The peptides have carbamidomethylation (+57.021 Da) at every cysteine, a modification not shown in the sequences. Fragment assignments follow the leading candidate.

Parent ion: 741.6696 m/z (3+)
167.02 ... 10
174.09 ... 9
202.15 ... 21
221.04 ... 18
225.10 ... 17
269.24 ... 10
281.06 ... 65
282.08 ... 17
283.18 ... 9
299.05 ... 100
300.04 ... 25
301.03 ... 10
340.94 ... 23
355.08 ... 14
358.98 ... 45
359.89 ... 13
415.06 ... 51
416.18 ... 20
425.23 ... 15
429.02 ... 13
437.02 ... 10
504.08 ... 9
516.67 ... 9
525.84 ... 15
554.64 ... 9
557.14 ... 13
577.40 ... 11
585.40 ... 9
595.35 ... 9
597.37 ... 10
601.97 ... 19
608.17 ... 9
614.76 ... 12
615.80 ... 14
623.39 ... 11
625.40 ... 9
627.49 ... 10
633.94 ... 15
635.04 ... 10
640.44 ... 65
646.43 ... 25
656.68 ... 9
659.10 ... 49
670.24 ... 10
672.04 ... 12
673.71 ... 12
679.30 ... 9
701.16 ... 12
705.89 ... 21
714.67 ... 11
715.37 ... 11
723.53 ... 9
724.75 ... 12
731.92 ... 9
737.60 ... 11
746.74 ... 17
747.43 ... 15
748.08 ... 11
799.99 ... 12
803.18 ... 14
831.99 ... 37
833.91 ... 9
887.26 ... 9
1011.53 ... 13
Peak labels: -
ID: not identified
Observed mass: 2221.987 Da

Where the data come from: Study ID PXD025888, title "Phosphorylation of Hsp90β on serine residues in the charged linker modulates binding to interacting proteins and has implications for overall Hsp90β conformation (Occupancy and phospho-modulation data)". The sample analysed here came from Homo sapiens. Spectrometer: Orbitrap Fusion. Fragments were measured at unit resolution, so match them within 0.5 m/z.